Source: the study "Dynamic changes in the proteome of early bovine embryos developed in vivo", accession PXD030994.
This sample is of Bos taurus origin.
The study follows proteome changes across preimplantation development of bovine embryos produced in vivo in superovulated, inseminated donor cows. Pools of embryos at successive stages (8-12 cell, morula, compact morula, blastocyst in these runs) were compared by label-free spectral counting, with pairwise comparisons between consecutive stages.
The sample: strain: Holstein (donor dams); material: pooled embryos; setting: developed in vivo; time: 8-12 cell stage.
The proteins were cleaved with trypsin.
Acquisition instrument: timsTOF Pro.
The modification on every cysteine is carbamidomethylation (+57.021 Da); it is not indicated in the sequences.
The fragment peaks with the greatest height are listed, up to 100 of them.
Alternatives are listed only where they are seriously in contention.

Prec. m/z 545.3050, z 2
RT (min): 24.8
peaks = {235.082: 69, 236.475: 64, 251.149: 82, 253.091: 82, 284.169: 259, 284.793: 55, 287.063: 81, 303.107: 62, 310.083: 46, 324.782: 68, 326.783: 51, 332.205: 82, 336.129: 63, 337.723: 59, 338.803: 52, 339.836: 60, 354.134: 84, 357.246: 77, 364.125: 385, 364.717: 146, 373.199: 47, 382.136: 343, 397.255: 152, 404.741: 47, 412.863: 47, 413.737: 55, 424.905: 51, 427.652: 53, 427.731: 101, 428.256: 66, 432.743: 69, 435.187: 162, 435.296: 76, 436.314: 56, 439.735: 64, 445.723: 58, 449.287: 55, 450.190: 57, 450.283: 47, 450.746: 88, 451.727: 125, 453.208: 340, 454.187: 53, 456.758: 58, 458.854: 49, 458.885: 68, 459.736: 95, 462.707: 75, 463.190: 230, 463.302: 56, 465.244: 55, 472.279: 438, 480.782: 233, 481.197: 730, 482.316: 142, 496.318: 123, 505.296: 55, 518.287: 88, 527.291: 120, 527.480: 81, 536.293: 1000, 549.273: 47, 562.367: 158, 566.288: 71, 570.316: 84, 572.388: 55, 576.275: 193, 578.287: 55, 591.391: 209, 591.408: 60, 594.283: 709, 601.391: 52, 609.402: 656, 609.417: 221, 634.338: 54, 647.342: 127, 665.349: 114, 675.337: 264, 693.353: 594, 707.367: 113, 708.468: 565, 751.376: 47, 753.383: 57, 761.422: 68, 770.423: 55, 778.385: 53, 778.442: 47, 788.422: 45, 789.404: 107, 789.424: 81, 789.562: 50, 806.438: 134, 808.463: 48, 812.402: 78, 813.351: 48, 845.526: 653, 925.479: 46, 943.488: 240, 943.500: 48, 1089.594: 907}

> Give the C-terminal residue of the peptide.
Lysine (K).

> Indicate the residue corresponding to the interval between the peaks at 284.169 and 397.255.
The gap is 113.086, which matches leucine or isoleucine (L/I), residue mass 113.084.

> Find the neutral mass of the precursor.
Take the m/z, subtract 1.00728, multiply what remains by 2, and you get 1088.595 Da.

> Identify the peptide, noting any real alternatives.
EDHVLVLHK
Assignment confidence: 0.99

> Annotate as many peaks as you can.
284.169: y2 +HK
397.255: y3 +L
496.318: y4 +V
609.402: y5 +L
708.468: y6 +V
845.526: y7 +H
480.782: y8^2 +D
382.136: b3 +EDH
481.197: b4 +V
594.283: b5 +L
693.353: b6 +V
806.438: b7 +L
943.500: b8 +H
364.125: b3-H2O
463.190: b4-H2O
576.275: b5-H2O
675.337: b6-H2O
788.422: b7-H2O
925.479: b8-H2O
354.134: a3
453.208: a4
566.288: a5
778.442: a7
536.293: prec-H2O^2
1089.594: prec
251.149: int LH
253.091: int DH
463.302: int LVLH
465.244: int DHVL